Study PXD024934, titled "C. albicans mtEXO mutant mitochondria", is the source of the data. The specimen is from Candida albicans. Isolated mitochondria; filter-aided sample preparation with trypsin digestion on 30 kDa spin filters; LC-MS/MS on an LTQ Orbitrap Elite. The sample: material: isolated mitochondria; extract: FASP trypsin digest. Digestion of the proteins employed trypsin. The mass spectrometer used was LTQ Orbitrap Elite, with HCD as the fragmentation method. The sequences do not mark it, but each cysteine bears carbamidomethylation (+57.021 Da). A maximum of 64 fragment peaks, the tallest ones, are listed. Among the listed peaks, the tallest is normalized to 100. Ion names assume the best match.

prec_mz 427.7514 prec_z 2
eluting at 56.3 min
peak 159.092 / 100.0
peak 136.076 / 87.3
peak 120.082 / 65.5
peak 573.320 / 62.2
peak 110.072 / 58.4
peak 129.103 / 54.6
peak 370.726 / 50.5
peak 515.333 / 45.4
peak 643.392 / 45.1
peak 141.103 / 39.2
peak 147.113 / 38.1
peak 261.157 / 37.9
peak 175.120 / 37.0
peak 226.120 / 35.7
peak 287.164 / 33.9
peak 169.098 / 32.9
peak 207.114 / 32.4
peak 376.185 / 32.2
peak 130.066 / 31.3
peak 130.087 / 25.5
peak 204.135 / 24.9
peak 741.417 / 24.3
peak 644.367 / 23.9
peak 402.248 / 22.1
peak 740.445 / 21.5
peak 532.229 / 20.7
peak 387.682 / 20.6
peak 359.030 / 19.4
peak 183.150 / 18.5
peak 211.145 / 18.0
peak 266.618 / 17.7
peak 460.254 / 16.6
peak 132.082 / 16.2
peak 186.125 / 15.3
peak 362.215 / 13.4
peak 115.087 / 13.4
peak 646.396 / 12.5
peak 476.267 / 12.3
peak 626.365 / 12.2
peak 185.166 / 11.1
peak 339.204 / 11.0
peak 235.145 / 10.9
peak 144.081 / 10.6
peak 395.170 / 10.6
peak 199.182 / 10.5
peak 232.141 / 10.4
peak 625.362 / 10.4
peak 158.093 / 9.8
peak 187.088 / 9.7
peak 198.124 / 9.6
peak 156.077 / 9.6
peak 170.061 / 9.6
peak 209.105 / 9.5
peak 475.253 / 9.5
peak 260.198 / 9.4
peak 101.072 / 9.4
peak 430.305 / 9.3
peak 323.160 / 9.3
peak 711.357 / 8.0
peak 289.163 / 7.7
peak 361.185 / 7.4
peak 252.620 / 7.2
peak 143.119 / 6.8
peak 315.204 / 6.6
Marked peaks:
| m/z | ion |
|---|---|
| 175.120 | y1 |
| 476.267 | y4 |
| 573.320 | y5 |
| 287.164 | y5 2+ |
| 741.417 | y7 |
| 211.145 | b2 |
| 158.093 | y1-NH3 |
| 183.150 | a2 |
Match: IPAPGLMR (prob. 0.99)
PTMs: none; Elemental formula: C38H67N11O9S; Precursor mass error: +4.5 ppm; Share of listed intensity explained: 14%; Protein match: General negative regulator of transcription subunit 1 (CDC39, A0A1D8PQD2); Protein positions: 1825-1832; Organism: Candida albicans; Neutral mass: 853.488 Da
Another precursor seems to contribute: IPQLINR (2+, m/z 427.27): y2 289.163, b3 339.204, y3 402.248, y4 515.333, y5 643.392, y6 740.445